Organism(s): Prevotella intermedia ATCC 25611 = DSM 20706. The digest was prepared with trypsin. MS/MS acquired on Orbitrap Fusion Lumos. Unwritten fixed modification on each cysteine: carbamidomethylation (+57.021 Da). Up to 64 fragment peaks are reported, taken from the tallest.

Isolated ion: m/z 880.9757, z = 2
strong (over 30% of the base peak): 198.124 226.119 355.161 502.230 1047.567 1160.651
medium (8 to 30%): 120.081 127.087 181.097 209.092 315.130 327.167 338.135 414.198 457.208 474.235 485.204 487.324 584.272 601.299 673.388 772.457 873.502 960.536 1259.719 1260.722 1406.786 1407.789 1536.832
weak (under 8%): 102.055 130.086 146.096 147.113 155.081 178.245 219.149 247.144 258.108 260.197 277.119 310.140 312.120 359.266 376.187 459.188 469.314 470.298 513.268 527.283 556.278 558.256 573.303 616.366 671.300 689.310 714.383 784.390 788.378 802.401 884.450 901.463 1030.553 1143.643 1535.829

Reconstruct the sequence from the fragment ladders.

With m/z 880.9757 and charge 2+, the precursor has a neutral mass of 1759.937 Da.

For the y series, read from the C-terminus and start from water plus a proton (19.018):
y1 147.113: +128.095 = K
y2 260.197: +113.084 = L/I
y3 359.266: +99.069 = V
y4 487.324: +128.058 = Q
y5 616.366: +129.042 = E
y6 673.388: +57.022 = G
y7 772.457: +99.069 = V
y8 873.502: +101.045 = T
y9 960.536: +87.034 = S
y10 1047.567: +87.031 = S
y11 1160.651: +113.084 = L/I
y12 1259.719: +99.068 = V
y13 1406.786: +147.067 = F
y14 1535.829: +129.043 = E
Remainder from the last y ion to MH+: 225.12 = a mass that would fit P + Q

b fragments, read from the N-terminus, starting with one proton (1.007):
b? 155.081: +154.074 = a mass that would fit G + P
b? 226.119: +71.038 = A
b? 355.161: +129.042 = E
b? 502.230: +147.069 = F
b? 601.299: +99.069 = V
b? 714.383: +113.084 = L/I

These singly charged ions give only part of the sequence: {154.074}AEFVLSSTVGEQVLK. L stands for leucine or isoleucine, which have the same mass.

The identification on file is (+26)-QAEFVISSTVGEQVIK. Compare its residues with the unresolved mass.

The gap of 154.074 is (+26)-Q, calculated 154.074.
Calculated mass 1759.936 Da; observed 1759.937 Da.

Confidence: 90%
Interpreted peaks: {"immonium E": 102.055, "immonium F": 120.081, "a1": 127.087, "y1-NH3": 130.086, "y1": 147.113, "b1": 155.081, "a2": 198.124, "b2-NH3": 209.092, "internal-FV-CO": 219.149, "b2": 226.119, "internal-FV": 247.144, "internal-EQ": 258.108, "y2": 260.197, "internal-EF": 277.119, "internal-GEQ": 315.130, "a3": 327.167, "b3-NH3": 338.135, "b3": 355.161, "y3": 359.266, "internal-EFV": 376.187, "internal-VGEQ": 414.198, "y4-H2O": 469.314, "y4-NH3": 470.298, "a4": 474.235, "b4-NH3": 485.204, "y4": 487.324, "b4": 502.230, "a5": 573.303, "b5-NH3": 584.272, "b5": 601.299, "y5": 616.366, "y6": 673.388, "b6": 714.383, "y7": 772.457, "b7-NH3": 784.390, "y8": 873.502, "y9": 960.536, "y10": 1047.567, "y11": 1160.651, "y12": 1259.719, "y12+i": 1260.722, "y13": 1406.786, "y13+i": 1407.789, "y14": 1535.829}